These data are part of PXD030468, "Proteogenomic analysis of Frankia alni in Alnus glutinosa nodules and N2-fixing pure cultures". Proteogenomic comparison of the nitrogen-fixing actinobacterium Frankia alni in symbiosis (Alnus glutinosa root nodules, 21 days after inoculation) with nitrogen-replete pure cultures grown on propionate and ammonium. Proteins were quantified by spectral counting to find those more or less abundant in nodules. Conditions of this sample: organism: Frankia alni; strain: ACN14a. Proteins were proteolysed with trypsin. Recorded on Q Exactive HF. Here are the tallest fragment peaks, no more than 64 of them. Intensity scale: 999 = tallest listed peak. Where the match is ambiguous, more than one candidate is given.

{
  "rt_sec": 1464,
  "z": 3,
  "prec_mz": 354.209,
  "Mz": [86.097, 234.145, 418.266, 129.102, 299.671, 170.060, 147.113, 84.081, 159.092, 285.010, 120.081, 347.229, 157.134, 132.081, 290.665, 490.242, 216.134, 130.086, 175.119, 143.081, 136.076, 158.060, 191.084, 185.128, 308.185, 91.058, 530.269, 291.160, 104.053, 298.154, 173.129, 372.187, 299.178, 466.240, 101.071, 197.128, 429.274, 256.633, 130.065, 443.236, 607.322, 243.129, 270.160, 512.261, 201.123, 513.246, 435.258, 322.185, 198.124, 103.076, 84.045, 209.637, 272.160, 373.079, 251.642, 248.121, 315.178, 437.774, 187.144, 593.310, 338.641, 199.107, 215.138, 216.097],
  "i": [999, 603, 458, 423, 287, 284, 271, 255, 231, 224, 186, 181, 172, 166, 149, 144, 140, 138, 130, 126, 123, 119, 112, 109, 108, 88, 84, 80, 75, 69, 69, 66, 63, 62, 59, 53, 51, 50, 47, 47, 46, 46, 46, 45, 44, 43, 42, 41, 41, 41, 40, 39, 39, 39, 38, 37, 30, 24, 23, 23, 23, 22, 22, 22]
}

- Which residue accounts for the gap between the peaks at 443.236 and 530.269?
  Gap of 87.033 observed, consistent with residue mass 87.032 for serine (S).

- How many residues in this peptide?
  The peptide is 9 residues long.

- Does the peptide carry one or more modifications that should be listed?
  The answer is no.

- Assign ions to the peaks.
  y1 +K	147.113
y2 +S	234.145
y3 +L	347.229
y4 +A	418.266
y4++	209.637
y8++	437.774
b2 +WK	315.178
b3 +Q	443.236
b4 +S	530.269
b5++ +I	322.185
y1-H2O	129.102
y1-NH3	130.086
y2-H2O	216.134
y4-NH3++	201.123
b2-NH3	298.154
b4-H2O	512.261
b4-NH3	513.246
b4-H2O++	256.633
int(IA-CO)	157.134
int(IA)	185.128
int(QS)	216.097
int(SIA)	272.160
imm Q-NH3	84.045
imm K-NH3	84.081
imm L/I	86.097
imm Q	101.071
imm W	159.092

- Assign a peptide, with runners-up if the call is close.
  - WKQSIALSK, 99%

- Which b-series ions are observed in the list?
  b2, b3, b4 and b5.

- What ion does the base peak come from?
  m/z 86.097 is imm L/I: the immonium ion of leucine or isoleucine.

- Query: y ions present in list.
  y1, y2, y3, y4 and y8.